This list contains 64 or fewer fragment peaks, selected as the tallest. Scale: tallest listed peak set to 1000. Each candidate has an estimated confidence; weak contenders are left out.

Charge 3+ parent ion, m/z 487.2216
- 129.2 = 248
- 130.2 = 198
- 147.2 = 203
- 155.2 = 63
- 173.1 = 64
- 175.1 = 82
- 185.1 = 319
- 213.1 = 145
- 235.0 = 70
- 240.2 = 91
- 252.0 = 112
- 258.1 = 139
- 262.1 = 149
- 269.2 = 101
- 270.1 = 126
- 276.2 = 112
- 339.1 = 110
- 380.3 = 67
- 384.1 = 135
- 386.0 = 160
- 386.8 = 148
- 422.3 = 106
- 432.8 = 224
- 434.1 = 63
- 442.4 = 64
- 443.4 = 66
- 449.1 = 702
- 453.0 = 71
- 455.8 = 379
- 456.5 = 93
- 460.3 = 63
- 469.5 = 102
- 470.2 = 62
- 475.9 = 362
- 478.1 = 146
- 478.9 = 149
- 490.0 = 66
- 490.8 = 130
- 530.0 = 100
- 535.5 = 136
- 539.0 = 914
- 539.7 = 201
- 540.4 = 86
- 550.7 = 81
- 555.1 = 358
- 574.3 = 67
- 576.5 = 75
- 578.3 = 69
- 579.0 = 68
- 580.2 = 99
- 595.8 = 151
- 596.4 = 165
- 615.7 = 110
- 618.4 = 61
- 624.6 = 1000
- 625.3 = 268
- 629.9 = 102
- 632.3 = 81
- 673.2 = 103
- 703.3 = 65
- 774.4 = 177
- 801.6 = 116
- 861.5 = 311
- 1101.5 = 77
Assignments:
y1-H2O	129.2
y1	147.2
a2	185.1
b2	213.1
b3-H2O	252.0
y2-H2O	258.1
b3	270.1
y2	276.2
b4	384.1
y12^3	449.1
y4-H2O	460.3
y4	478.1
y9^2	539.0
b6-H2O	578.3
y10^2	595.8
y11^2	624.6
y12^2	673.2
Peptide call: DPGNPDRETAMEK - very strong, 99%
Elemental formula: C58H94N18O24S | Explained intensity: 44% | Backbone bonds with an ion: 7 of 12 | Protein match: Uncharacterized protein (BK022_00405, A0A1S1PAR9) | Protein positions: 60-72 | Observed mass: 1458.643 Da | Stretches of unproven order: P5-T9, A10-M11

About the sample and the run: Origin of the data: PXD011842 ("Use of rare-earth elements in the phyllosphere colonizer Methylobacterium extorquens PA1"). Sample: Methylorubrum extorquens PA1. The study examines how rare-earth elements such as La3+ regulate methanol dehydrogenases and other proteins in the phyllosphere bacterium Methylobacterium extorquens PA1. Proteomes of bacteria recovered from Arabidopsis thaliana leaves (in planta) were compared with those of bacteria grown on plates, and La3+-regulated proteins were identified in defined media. Recorded for this sample: strain: PA1; material: bacterial cells; setting: in planta (Arabidopsis thaliana phyllosphere). Proteolysis: trypsin. Peptides were fragmented with HCD and the spectra were recorded on Orbitrap Fusion. Low-resolution MS/MS; allow 0.5 m/z on fragment masses.